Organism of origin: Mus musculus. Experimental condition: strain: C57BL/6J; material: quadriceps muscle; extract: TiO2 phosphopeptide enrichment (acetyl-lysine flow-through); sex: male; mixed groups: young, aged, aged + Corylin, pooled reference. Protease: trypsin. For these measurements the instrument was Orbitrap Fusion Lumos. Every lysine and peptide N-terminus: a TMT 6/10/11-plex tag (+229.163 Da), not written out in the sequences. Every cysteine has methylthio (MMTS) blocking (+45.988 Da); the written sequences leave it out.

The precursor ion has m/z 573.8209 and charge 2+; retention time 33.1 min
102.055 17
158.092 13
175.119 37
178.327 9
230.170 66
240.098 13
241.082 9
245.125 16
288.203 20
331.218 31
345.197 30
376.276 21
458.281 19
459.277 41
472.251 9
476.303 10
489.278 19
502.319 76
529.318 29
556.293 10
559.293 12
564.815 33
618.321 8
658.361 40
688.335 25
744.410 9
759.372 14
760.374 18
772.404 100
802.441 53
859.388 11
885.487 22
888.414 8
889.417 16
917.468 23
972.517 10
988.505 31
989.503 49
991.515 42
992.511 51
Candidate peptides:
1) N(deam)LAENISR: 99%
PTMs: deamidation on N1
Mass error: +2.5 ppm
Bonds covered: 7 of 7
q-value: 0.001
Precursor neutral mass: 1145.627 Da
Ion assignments:
102.055 17 immonium E
158.092 13 y1-NH3+
175.119 37 y1+
178.327 9 n/a
230.170 66 whole tag
240.098 13 n/a
241.082 9 n/a
245.125 16 y2-NH3+
288.203 20 n/a
331.218 31 n/a
345.197 30 b1+
376.276 21 n/a
458.281 19 b2+
459.277 41 n/a
472.251 9 y4-NH3+
476.303 10 n/a
489.278 19 y4+
502.319 76 n/a
529.318 29 b3+
556.293 10 n/a
559.293 12 n/a
564.815 33 parent-H2O++
618.321 8 y5+
658.361 40 b4+
688.335 25 n/a
744.410 9 a5+
759.372 14 n/a
760.374 18 n/a
772.404 100 b5+
802.441 53 y7+
859.388 11 n/a
885.487 22 b6+
888.414 8 n/a
889.417 16 n/a
917.468 23 n/a
972.517 10 b7+
988.505 31 n/a
989.503 49 n/a
991.515 42 n/a
992.511 51 n/a